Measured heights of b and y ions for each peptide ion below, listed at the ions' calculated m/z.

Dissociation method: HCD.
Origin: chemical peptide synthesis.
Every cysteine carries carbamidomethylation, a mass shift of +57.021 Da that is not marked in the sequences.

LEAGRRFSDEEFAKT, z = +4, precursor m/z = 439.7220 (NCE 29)
120.066 35 (y1)
160.102 1 (y3++)
233.637 14 (y4++)
243.134 17 (b2)
248.160 43 (y2)
314.171 1 (b3)
319.198 39 (y3)
342.201 1 (b6++)
344.846 7 (b9+++)
387.860 4 (b10+++)
415.735 1 (b7++)
430.874 1 (b11+++)
459.251 1 (b8++)
466.266 34 (y4)
481.572 1 (y12+++)
505.251 22 (y13+++)
516.765 95 (b9++)
537.243 2 (y9++)
546.274 1 (b14+++)
548.266 40 (y14+++)
581.286 100 (b10++)
595.309 4 (y5)
645.807 63 (b11++)
719.341 8 (b12++)
724.351 1 (y6)
754.860 4 (b13++)

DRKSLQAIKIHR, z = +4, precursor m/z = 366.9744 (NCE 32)
156.593 16 (y2++)
175.119 71 (y1)
200.619 1 (b3++)
213.135 9 (y3++)
244.135 9 (b4++)
246.498 2 (y6+++)
272.135 11 (b2)
277.182 17 (y4++)
300.677 5 (b5++)
312.178 100 (y2)
333.724 10 (y5++)
364.706 4 (b6++)
369.243 15 (y6++)
385.240 2 (b10+++)
400.225 25 (b7++)
400.230 25 (b3)
425.262 91 (y3)
430.926 2 (b11+++)
433.272 4 (y7++)
456.767 2 (b8++)
487.262 13 (b4)
489.814 2 (y8++)
520.814 1 (b9++)
533.330 1 (y9++)
553.357 44 (y4)
600.346 5 (b5)
666.441 10 (y5)
728.405 4 (b6)
737.478 7 (y6)
799.442 10 (b7)
865.537 1 (y7)
912.526 6 (b8)

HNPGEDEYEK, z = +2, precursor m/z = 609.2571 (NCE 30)
147.113 8 (y1)
252.109 74 (b2)
276.155 3 (y2)
439.219 2 (y3)
483.706 2 (y8++)
540.728 2 (y9++)
568.261 7 (y4)
683.288 2 (y5)
779.295 3 (b7)
869.352 6 (y7)
942.359 3 (b8)
966.405 100 (y8)
1071.401 3 (b9)
1080.448 18 (y9)